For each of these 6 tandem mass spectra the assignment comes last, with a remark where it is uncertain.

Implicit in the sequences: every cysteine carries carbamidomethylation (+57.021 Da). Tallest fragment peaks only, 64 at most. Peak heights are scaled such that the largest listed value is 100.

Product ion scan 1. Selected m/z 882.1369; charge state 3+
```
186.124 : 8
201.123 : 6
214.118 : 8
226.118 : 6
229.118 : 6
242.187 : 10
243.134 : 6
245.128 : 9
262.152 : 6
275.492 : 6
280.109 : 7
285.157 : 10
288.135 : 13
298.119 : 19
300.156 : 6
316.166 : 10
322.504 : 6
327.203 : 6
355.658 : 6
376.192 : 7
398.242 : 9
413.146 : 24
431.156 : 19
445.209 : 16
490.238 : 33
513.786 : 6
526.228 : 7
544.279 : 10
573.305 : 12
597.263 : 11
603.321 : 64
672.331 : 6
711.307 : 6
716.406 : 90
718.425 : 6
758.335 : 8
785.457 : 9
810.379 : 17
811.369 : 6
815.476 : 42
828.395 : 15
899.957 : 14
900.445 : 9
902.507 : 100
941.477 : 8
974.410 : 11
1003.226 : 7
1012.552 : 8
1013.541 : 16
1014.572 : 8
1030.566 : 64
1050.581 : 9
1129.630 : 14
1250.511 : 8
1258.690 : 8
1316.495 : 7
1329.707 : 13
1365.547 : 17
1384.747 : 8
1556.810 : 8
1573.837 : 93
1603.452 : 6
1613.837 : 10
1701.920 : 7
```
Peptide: EWDLANVLKPFAEVQSVILNNSR isolated at M+2
ID confidence: confident
Molecular formula: C119H188N32O36
Monoisotopic mass: 2641.3864 Da
Protein: Protein NRD1 (NRD1, P53617)
Marked peaks:
m/z 186.124: NV-28 internal
m/z 201.123: DL-28 internal
m/z 214.118: NV internal
m/z 229.118: DL internal
m/z 242.187: LK internal
m/z 245.128: y2-17
m/z 262.152: y2
m/z 285.157: ANV internal
m/z 288.135: a2
m/z 298.119: b2-18
m/z 300.156: DLA internal
m/z 316.166: PFA internal
m/z 327.203: NVL internal
m/z 376.192: y3
m/z 398.242: LANV internal
m/z 413.146: b3-18
m/z 431.156: b3
m/z 445.209: PFAE internal
m/z 490.238: y4
m/z 526.228: b4-18
m/z 544.279: PFAEV internal
m/z 597.263: b5-18
m/z 603.321: y5
m/z 711.307: b6-18
m/z 716.406: y6
m/z 810.379: b7-18
m/z 811.369: b7-17
m/z 815.476: y7
m/z 828.395: b7
m/z 902.507: y8
m/z 941.477: b8
m/z 1012.552: y9-18
m/z 1013.541: y9-17
m/z 1014.572: y18^2
m/z 1030.566: y9
m/z 1129.630: y10
m/z 1258.690: y11
m/z 1329.707: y12
m/z 1384.747: b12
m/z 1556.810: y14-17
m/z 1573.837: y14
m/z 1701.920: y15

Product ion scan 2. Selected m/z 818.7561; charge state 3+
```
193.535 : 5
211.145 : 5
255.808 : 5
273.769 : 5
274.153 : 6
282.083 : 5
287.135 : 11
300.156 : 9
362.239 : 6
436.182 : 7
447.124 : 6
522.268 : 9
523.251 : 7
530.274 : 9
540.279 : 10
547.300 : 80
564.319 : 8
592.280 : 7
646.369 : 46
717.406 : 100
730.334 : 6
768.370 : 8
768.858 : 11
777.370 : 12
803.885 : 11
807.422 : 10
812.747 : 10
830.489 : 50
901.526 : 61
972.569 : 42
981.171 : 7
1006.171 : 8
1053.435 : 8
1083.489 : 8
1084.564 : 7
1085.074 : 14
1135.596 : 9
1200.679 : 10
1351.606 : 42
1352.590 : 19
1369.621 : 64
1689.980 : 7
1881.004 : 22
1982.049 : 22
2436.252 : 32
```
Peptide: QGTWTNFVNLADLAALAVPAGFR and a sodium ion in place of a proton (+21.982 Da), position not fixed by the fragments
ID confidence: possible
Marked peaks:
m/z 274.153: y5^2
m/z 287.135: b3
m/z 436.182: NLAD[Cation:Na] internal
m/z 530.274: y5-17
m/z 547.300: y5
m/z 646.369: y6
m/z 717.406: y7
m/z 812.747: parent-18^3
m/z 830.489: y8
m/z 901.526: y9
m/z 972.569: y10
m/z 1084.564: y20^2
m/z 1085.074: y20^2 isotope
m/z 1351.606: b12-18
m/z 1352.590: b12-17
m/z 1369.621: b12
m/z 1881.004: y18
m/z 1982.049: y19

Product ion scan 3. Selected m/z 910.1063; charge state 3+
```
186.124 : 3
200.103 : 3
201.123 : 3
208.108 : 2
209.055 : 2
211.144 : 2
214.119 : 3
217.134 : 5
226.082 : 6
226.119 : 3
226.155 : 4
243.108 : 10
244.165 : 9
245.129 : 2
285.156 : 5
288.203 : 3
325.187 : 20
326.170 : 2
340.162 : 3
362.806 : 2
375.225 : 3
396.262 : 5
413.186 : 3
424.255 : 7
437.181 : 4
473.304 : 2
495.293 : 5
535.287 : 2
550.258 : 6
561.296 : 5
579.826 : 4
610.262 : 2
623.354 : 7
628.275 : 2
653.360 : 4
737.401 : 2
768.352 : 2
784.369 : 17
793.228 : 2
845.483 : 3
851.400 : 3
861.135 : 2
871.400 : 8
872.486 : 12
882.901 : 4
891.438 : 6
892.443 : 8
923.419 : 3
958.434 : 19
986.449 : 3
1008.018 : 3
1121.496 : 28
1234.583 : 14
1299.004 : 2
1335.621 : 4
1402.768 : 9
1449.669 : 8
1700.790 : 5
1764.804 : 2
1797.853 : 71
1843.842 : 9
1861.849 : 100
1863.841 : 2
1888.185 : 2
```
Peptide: NQPLNVAQPPAM[Oxidation]NTIYSSPHSSNSR isolated at M+2
ID confidence: confident
Molecular formula: C114H180N36O40S
Monoisotopic mass: 2725.2878 Da
Protein: CBK1 kinase activator protein MOB2 (MOB2, P43563)
Marked peaks:
m/z 186.124: NV-28 internal
m/z 200.103: AQ internal
m/z 211.144: PL internal
m/z 214.119: NV internal
m/z 226.082: b2-17
m/z 226.119: QP internal
m/z 243.108: b2
m/z 285.156: NVA internal
m/z 325.187: PLN internal
m/z 340.162: b3
m/z 413.186: PPAM[Oxidation] internal
m/z 424.255: PLNV internal
m/z 495.293: PLNVA internal
m/z 550.258: y5
m/z 610.262: PHSSNS internal
m/z 623.354: PLNVAQ internal
m/z 628.275: PPAM[Oxidation]NT internal
m/z 784.369: y7
m/z 871.400: y8
m/z 882.901: y16^2
m/z 958.434: y9
m/z 986.449: y18-18^2
m/z 1121.496: y10
m/z 1234.583: y11
m/z 1335.621: y12
m/z 1449.669: y13
m/z 1700.790: y16-64
m/z 1764.804: y16
m/z 1797.853: y17-64
m/z 1843.842: y17-18
m/z 1861.849: y17

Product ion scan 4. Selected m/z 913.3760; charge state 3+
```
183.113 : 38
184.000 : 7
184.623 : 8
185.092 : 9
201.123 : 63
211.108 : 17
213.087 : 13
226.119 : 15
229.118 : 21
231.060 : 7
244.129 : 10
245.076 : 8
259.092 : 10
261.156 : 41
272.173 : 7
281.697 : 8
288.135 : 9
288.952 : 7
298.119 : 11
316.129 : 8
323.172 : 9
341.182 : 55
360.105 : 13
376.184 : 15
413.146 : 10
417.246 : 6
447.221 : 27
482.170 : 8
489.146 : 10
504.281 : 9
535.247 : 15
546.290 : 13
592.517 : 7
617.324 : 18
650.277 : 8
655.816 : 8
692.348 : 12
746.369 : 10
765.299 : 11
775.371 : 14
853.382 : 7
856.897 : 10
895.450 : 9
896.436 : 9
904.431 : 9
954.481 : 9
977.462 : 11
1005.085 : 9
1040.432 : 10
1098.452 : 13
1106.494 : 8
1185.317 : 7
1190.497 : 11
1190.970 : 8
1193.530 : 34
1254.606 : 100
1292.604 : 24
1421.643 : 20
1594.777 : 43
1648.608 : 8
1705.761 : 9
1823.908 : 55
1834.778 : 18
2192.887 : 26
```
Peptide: EVEWDDEEEEEDDDKVEAVADNK isolated at M+1
ID confidence: probable
Molecular formula: C112H165N27O53
Monoisotopic mass: 2736.1046 Da
Protein: Protein DOS2 (DOS2, P54858)
Marked peaks:
m/z 201.123: a2
m/z 211.108: b2-18
m/z 229.118: b2
m/z 244.129: y2-17
m/z 261.156: y2
m/z 360.105: DDE internal
m/z 376.184: y3
m/z 447.221: y4
m/z 489.146: DDEE internal
m/z 546.290: y5
m/z 617.324: y6
m/z 746.369: y7
m/z 853.382: y15^2
m/z 1190.497: y20^2
m/z 1705.761: y15
m/z 1834.778: y16

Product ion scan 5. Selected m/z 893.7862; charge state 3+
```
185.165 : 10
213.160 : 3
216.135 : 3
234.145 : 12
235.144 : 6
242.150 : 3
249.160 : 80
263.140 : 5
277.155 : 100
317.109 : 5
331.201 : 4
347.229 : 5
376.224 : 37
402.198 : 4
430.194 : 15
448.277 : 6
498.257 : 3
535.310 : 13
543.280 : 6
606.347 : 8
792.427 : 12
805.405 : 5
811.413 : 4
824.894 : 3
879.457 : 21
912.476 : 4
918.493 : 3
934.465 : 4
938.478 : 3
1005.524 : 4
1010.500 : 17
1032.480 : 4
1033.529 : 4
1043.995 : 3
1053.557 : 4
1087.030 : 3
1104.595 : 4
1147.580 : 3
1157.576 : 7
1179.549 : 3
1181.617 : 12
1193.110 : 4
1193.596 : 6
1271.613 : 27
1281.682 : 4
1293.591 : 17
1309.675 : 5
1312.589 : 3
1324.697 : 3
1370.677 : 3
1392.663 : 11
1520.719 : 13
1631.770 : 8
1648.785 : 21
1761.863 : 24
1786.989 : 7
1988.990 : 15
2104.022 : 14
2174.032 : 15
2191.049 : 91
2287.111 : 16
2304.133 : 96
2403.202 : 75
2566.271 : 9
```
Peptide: no reliable match

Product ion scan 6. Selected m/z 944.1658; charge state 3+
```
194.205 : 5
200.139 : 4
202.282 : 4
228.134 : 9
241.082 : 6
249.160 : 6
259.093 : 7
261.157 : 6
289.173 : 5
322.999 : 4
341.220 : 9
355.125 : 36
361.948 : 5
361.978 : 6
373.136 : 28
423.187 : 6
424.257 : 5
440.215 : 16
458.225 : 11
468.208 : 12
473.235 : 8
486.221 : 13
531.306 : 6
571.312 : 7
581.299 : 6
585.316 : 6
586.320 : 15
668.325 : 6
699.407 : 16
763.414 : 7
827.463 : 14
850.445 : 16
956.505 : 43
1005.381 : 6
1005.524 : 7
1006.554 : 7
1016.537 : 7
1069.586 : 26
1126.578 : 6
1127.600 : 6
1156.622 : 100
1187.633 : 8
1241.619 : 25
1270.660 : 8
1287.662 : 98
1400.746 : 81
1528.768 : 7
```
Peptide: VPEIVTNIASYLSTVDYLSFQQVNK isolated at M+2
ID confidence: probable
Molecular formula: C129H202N30O41
Monoisotopic mass: 2827.4644 Da
Protein: Recyclin-1 (RCY1, P39531)
Marked peaks:
m/z 261.157: y2
m/z 763.414: y6
m/z 850.445: y7
m/z 1006.554: b10-18
m/z 1187.633: b11
m/z 1241.619: y10
m/z 1528.768: y13

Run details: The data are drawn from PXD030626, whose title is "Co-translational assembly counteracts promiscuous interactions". The sample under study is from Saccharomyces cerevisiae. Protease used: trypsin. The instrument used was Orbitrap Fusion Lumos. Fragment m/z values are singly charged equivalents where a charge could be assigned, and as recorded otherwise.